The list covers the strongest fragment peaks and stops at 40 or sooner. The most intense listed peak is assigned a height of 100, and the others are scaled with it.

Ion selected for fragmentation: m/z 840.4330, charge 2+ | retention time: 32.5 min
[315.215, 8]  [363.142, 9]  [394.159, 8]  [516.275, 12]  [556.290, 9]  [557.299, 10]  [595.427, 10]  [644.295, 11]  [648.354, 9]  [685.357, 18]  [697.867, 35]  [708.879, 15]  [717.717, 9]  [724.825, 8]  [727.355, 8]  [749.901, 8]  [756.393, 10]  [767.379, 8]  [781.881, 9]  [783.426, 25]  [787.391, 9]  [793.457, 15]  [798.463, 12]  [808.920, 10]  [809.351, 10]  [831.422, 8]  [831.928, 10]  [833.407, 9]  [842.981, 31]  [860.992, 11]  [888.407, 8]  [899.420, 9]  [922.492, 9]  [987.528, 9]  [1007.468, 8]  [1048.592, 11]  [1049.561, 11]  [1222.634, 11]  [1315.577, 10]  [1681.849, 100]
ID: DGITAGEKDFSTLVAR, 0.80
Identified fragments: 644.295 = b7, 697.867 = y13(2+), 793.457 = y7, 831.422 = prec-18(2+), 831.928 = prec-17(2+), 1222.634 = y11

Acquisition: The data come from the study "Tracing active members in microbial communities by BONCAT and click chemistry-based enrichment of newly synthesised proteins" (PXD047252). Species in the dataset: Saccharomyces cerevisiae and Escherichia coli str. K-12 substr. W3110. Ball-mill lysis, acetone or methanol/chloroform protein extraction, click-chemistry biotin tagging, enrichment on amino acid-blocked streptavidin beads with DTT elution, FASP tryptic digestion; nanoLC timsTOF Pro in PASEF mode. Recorded for this sample: extract: newly synthesised protein eluate (amino acid-blocked streptavidin beads). Digestion enzyme: trypsin. Instrument: Bruker Daltonics timsTOF series.